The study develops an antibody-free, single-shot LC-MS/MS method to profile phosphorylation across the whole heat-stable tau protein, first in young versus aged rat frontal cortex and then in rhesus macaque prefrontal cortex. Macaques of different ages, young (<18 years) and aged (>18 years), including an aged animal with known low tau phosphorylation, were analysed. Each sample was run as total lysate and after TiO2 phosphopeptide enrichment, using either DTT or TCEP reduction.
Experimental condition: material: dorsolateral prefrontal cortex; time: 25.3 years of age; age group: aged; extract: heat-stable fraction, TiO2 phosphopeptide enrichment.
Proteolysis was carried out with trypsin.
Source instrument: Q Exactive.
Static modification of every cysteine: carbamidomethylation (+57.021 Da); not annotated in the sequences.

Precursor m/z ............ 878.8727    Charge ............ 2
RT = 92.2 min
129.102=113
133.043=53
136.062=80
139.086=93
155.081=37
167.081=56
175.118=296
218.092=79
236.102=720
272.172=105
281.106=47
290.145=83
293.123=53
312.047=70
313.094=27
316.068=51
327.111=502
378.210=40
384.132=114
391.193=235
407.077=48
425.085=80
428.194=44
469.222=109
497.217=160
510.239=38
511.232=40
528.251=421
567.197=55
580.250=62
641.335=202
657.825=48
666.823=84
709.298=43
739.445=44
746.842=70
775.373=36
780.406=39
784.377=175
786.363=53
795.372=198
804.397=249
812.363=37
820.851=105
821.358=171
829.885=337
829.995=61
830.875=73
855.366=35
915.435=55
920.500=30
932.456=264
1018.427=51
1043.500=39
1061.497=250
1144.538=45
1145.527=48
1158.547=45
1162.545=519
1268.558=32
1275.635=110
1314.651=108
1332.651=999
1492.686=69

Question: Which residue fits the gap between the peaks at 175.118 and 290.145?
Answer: A residue mass of 115.027, that of aspartate (D), matches the observed gap of 115.027.

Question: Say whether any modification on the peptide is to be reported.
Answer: Yes; phosphorylation on S1.

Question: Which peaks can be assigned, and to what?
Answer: 175.118 = y1 +R, 290.145 = y2 +D, 391.193 = y3 +T, 528.251 = y4 +H, 641.335 = y5 +L, 804.397 = y6 +Y, 932.456 = y7 +Q, 1061.497 = y8 +E, 1162.545 = y9 +T, 1275.635 = y10 +L, 1332.651 = y11 +G, 666.823 = y11^2, 1492.686 = y12 +C, 746.842 = y12^2, 795.372 = y13^2 +P, 425.085 = b3 +S[Phospho]PC, 510.239 = y4-H2O, 915.435 = y7-NH3, 1144.538 = y9-H2O, 1145.527 = y9-NH3, 1314.651 = y11-H2O, 657.825 = y11-H2O^2, 786.363 = y13-H2O^2, 167.081 = b2-H3PO4, 327.111 = b3-H3PO4, 407.077 = b3-H2O, 384.132 = b4-H3PO4, 497.217 = b5-H3PO4, 855.366 = b8-H3PO4, 1018.427 = b9-H3PO4, 1268.558 = b11-H3PO4, 829.885 = precursor-H3PO4^2, 428.194 = internal PCGL, 133.043 = imm(C(cam))

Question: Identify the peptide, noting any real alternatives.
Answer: S[Phospho]PCGLTEQYLHTDR, 99%

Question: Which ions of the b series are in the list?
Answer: b3.

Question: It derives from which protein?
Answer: Microtubule associated protein 1A (MAP1A, F6VXP6, Macaca mulatta), residues 1358 to 1371; it is shared, with other genes numbering 1.